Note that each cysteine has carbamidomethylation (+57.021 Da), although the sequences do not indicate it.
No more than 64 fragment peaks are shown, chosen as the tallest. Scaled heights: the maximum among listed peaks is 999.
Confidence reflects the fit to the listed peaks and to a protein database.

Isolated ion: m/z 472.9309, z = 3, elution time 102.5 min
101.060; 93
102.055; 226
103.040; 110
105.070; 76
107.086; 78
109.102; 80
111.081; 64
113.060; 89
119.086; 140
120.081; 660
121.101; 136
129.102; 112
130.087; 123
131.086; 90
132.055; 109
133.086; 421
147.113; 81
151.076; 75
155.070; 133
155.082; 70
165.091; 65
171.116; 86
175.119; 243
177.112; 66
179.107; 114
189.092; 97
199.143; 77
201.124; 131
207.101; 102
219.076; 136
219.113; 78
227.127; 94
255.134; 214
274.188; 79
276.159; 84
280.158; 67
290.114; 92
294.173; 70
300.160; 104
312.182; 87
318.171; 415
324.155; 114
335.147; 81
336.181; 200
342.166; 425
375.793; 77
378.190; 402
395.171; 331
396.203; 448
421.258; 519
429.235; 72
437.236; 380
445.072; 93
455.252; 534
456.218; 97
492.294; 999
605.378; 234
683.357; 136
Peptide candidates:
1) [Delta:H(2)C(2)]-VESLLDELAFVR, 0.90
Mods: an acetaldehyde adduct on the N-terminus; Calculated mass: 1415.7660 Da; Precursor mass error: +3.4 ppm; Intensity explained: 48%; Precursor neutral mass: 1415.771 Da; Residues the ladder does not order: V1-E2, L5-D6
Labelled peaks:
immonium E 102.055
immonium F 120.081
y1 175.119
internal-SL 201.124
internal-AF 219.113
b2 255.134
y2 274.188
b3-H2O 324.155
b3 342.166
y3 421.258
internal-SLLD 429.235
b4-H2O 437.236
b4 455.252
y4 492.294
y5 605.378
b6 683.357

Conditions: The study's record names Homo sapiens and Mus musculus. Recorded for this sample: strain: hiPSC-derived induced neurons; material: induced neurons; time: 3 weeks; extract: postsynaptic density fraction. Proteolysis: trypsin. The fragmentation method was HCD, and the measurements were made on Q Exactive.